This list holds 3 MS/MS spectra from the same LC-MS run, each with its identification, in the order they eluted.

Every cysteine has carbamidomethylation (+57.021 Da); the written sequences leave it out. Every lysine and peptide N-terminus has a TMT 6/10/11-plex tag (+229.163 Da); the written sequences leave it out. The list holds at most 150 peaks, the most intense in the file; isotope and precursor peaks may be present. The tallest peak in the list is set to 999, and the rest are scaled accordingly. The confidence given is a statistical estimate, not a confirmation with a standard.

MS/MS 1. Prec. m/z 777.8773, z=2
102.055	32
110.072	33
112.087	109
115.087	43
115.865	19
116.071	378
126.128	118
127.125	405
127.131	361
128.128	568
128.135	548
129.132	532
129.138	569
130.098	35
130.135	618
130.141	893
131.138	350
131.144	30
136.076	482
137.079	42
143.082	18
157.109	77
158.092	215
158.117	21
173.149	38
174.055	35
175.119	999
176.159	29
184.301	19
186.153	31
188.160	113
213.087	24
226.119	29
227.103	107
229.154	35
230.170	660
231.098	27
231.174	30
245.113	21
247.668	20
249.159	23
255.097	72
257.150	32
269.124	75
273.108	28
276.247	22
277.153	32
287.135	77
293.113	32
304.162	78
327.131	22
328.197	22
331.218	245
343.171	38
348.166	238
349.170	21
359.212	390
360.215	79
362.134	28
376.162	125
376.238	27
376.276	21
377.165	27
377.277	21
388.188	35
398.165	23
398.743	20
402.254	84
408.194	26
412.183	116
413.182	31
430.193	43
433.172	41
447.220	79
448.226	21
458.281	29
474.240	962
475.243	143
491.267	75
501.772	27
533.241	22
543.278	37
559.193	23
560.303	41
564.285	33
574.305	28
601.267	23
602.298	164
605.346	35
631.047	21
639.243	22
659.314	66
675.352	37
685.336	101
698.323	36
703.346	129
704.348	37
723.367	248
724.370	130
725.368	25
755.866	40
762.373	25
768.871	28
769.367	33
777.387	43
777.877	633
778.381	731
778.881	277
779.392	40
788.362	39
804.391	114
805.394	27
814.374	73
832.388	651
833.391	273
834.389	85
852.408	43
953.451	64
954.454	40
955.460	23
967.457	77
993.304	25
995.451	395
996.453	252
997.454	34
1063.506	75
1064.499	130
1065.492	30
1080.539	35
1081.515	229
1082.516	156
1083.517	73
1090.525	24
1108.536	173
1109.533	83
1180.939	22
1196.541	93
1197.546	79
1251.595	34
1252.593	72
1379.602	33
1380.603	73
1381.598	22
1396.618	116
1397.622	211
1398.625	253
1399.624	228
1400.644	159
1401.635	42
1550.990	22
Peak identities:
y1 +R: 175.119
y2 +E: 304.162
y3 +E(me): 447.220
y4 +L: 560.303
y5 +Y: 723.367
y6 +E: 852.408
y7 +T: 953.451
y8 +Q: 1081.515
y9 +D: 1196.541
b1 +E: 359.212
b2 +D: 474.240
b3 +Q: 602.298
b4 +T: 703.346
b5 +E: 832.388
b6 +Y: 995.451
b7 +L: 1108.536
b8 +E(me): 1251.595
y1-18: 157.109
y1-17: 158.092
y2-17: 287.135
y3-17: 430.193
y4-17: 543.278
y8-18: 1063.506
b4-18: 685.336
b5-18: 814.374
b7-18: 1090.525
a1: 331.218
a3: 574.305
a4: 675.352
a5: 804.391
a6: 967.457
a7: 1080.539
parent-18^2: 768.871
parent-17^2: 769.367
parent^2: 777.877
internal TE-18: 213.087
internal LE(me)-28: 229.154
internal TE: 231.098
internal E(me)E-28: 245.113
internal YL-28: 249.159
internal E(me)E-18: 255.097
internal LE(me): 257.150
internal E(me)E: 273.108
internal YL: 277.153
internal EY: 293.113
immonium E: 102.055
immonium R-17: 112.087
immonium Y: 136.076
tag ion: 230.170
reporter ion: 126.128
reporter ion: 127.125
reporter ion: 127.131
reporter ion: 128.128
reporter ion: 128.135
reporter ion: 129.132
reporter ion: 129.138
reporter ion: 130.135
reporter ion: 130.141
reporter ion: 131.138
reporter ion: 131.144
immonium Y isotope: 137.079
tag ion isotope: 231.174
b1 isotope: 360.215
y3 isotope: 448.226
b2 isotope: 475.243
b4 isotope: 704.348
y5 isotope: 724.370
y5 2nd isotope: 725.368
parent^2 isotope: 778.381
parent^2 2nd isotope: 778.881
a5 isotope: 805.394
b5 isotope: 833.391
b5 2nd isotope: 834.389
y7 isotope: 954.454
y7 2nd isotope: 955.460
b6 isotope: 996.453
b6 2nd isotope: 997.454
y8 isotope: 1082.516
y8 2nd isotope: 1083.517
b7 isotope: 1109.533
y9 isotope: 1197.546
Sequences that fit:
1. EDQTEYLE(me)ER - 90%
Error: -0.8 ppm

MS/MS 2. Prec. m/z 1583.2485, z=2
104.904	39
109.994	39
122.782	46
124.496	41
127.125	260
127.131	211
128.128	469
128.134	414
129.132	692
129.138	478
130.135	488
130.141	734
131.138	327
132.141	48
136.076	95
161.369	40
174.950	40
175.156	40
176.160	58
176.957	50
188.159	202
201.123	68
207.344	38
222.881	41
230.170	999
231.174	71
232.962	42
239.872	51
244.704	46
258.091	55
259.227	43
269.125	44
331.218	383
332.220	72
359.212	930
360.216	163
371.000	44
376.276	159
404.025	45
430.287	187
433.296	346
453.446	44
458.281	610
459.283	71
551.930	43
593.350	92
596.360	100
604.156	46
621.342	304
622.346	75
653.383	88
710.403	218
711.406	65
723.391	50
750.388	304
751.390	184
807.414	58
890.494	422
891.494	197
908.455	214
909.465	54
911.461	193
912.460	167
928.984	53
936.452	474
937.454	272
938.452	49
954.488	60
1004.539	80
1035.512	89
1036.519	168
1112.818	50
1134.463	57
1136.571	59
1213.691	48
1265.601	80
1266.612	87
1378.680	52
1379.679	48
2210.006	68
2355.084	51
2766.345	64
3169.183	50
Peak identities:
y1 +K: 376.276
y2 +G: 433.296
y3 +Y: 596.360
y4 +G: 653.383
y5 +G: 710.403
y7 +PM(ox): 954.488
b1 +E: 359.212
b2 +V: 458.281
b3 +Y: 621.342
b4 +E: 750.388
b5 +G: 807.414
b6 +E: 936.452
b7 +V: 1035.512
b8 +T: 1136.571
b9 +E: 1265.601
b10 +L: 1378.680
b17: 2210.006
y7-64: 890.494
y8-64: 1004.539
a1: 331.218
a2: 430.287
a3: 593.350
a6: 908.455
internal VT: 201.123
internal PC: 258.091
immonium Y: 136.076
tag ion: 230.170
reporter ion: 127.125
reporter ion: 127.131
reporter ion: 128.128
reporter ion: 128.134
reporter ion: 129.132
reporter ion: 129.138
reporter ion: 130.135
reporter ion: 130.141
reporter ion: 131.138
reporter ion isotope: 132.141
tag ion isotope: 231.174
a1 isotope: 332.220
b1 isotope: 360.216
b2 isotope: 459.283
b3 isotope: 622.346
y5 isotope: 711.406
b4 isotope: 751.390
y7-64 isotope: 891.494
a6 isotope: 909.465
b6 isotope: 937.454
b6 2nd isotope: 938.452
b7 isotope: 1036.519
b9 isotope: 1266.612
b10 isotope: 1379.679
Sequences that fit:
1. EVYEGEVTELTPCETENPM(ox)GGYGK selected as M+2 - 90%
2. EVYEGEVTELTPCETENP(ox)MGGYGK selected as M+2 - 10%
The site of the modification is ambiguous.
Protein match: RuvB-like 1 (Ruvbl1, P60122)

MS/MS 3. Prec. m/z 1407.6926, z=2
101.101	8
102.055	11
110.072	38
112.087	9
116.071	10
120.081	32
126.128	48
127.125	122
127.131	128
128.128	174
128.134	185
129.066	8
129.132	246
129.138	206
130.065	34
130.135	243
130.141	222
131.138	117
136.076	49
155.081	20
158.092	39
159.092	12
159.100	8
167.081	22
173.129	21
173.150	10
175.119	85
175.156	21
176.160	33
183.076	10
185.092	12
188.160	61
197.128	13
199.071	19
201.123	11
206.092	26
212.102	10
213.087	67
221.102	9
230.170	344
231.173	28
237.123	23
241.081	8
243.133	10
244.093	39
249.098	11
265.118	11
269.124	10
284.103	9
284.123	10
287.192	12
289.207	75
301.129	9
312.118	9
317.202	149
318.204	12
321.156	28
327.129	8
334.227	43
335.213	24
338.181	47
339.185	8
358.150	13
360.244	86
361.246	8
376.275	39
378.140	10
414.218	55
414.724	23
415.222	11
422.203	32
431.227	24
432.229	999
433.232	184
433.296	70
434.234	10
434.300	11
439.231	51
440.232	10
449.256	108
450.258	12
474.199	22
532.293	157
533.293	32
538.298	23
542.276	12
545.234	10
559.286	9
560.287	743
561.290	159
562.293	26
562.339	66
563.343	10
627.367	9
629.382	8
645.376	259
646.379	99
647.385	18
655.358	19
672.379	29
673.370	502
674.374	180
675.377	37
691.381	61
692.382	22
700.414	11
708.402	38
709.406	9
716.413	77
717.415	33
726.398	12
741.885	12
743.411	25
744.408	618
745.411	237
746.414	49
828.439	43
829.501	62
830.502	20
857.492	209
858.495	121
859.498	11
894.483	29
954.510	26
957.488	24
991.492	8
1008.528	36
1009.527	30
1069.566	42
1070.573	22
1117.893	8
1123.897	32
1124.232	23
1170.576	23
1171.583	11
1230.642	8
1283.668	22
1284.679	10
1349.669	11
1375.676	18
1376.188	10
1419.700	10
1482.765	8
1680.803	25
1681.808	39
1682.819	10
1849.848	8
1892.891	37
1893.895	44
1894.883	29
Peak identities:
y1 +R: 175.119
y2 +Y: 338.181
y3 +T: 439.231
y4 +V: 538.298
y6 +GL: 708.402
y7 +W: 894.483
y8 +N: 1008.528
b1 +S: 317.202
b2 +D: 432.229
b3 +Q: 560.287
b4 +I: 673.370
b5 +A: 744.408
b6 +L: 857.492
b8 +PD: 1069.566
y1-17: 158.092
y2-17: 321.156
y3-17: 422.203
y6-17: 691.381
y8-17: 991.492
y13-64: 1419.700
y15-64: 1680.803
y17-64: 1892.891
b2-18: 414.218
b3-18: 542.276
b4-18: 655.358
b5-18: 726.398
a1: 289.207
a3: 532.293
a4: 645.376
a5: 716.413
a6: 829.501
internal AG: 129.066
internal VT-28: 173.129
internal PD-28: 185.092
internal VT: 201.123
internal PD: 213.087
internal TY-28: 237.123
internal DQ: 244.093
internal TY: 265.118
internal NW: 301.129
internal NWG: 358.150
internal PDFN: 474.199
internal PDFNA: 545.234
immonium E: 102.055
immonium R-17: 112.087
immonium F: 120.081
immonium Y: 136.076
immonium W: 159.092
tag ion: 230.170
reporter ion: 126.128
reporter ion: 127.125
reporter ion: 127.131
reporter ion: 128.128
reporter ion: 128.134
reporter ion: 129.132
reporter ion: 129.138
reporter ion: 130.135
reporter ion: 130.141
reporter ion: 131.138
tag ion isotope: 231.173
b1 isotope: 318.204
y2 isotope: 339.185
b2-18 isotope: 415.222
b2 isotope: 433.232
b2 2nd isotope: 434.234
y3 isotope: 440.232
a3 isotope: 533.293
b3 isotope: 561.290
b3 2nd isotope: 562.293
a4 isotope: 646.379
a4 2nd isotope: 647.385
b4 isotope: 674.374
b4 2nd isotope: 675.377
y6-17 isotope: 692.382
y6 isotope: 709.406
a5 isotope: 717.415
b5 isotope: 745.411
b5 2nd isotope: 746.414
a6 isotope: 830.502
b6 isotope: 858.495
b6 2nd isotope: 859.498
y8 isotope: 1009.527
b8 isotope: 1070.573
y15-64 isotope: 1681.808
y15-64 2nd isotope: 1682.819
y17-64 isotope: 1893.895
y17-64 2nd isotope: 1894.883
Sequences that fit:
1. SDQIALPDFNAGAM(ox)ENWGLVTYR selected as M+1 - 98%
Protein match: Aminopeptidase N (Anpep, P97449)

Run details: The material is from Mus musculus. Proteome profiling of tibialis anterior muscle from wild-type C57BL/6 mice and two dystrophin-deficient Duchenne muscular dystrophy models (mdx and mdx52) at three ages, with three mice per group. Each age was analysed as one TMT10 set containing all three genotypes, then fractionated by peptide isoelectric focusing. Sample conditions: strain: C57BL/6 background; material: tibialis anterior muscle; health: mixed: healthy and Duchenne muscular dystrophy models; time: 16 weeks of age; multiplexed genotypes: wild type, mdx, mdx52 (3 mice each); fraction: IEF fraction 10. Digestion of the proteins employed trypsin. Acquisition: HCD on Q Exactive.